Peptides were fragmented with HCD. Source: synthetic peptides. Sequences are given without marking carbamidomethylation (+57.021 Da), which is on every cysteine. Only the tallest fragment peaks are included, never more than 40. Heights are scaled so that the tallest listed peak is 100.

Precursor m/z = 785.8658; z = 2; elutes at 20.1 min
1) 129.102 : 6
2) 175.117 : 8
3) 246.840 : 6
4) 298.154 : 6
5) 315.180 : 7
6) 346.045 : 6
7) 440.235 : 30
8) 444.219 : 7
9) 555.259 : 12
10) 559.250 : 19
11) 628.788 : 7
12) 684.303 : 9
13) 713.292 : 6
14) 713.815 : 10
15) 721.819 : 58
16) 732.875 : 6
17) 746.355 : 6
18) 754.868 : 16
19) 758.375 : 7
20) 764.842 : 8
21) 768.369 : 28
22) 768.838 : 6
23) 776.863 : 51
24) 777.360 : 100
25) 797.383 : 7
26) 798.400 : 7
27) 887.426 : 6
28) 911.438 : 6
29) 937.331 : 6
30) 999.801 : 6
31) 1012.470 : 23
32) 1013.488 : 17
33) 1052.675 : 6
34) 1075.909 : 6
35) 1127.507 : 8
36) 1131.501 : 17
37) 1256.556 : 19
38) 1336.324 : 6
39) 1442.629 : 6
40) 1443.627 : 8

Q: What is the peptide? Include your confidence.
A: {"KWEDTNIEDQHR": "99%"}

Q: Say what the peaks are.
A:
y1+: 175.117
b2-NH3+: 298.154
b2+: 315.180
y3+: 440.235
b3+: 444.219
y4+: 555.259
b4+: 559.250
y10++: 628.788
y5+: 684.303
y11-NH3++: 713.292
y11++: 721.819
p-H2O++: 776.863
p-NH3++: 777.360
y6+: 797.383
b7+: 887.426
y7+: 911.438
y8+: 1012.470
y9+: 1127.507
b9+: 1131.501
y10+: 1256.556
y11+: 1442.629
y11+ 13C: 1443.627

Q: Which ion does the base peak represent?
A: For m/z 777.360, the assignment is p-NH3++: the whole peptide after loss of ammonia.

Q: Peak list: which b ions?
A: b2, b3, b4, b7 and b9.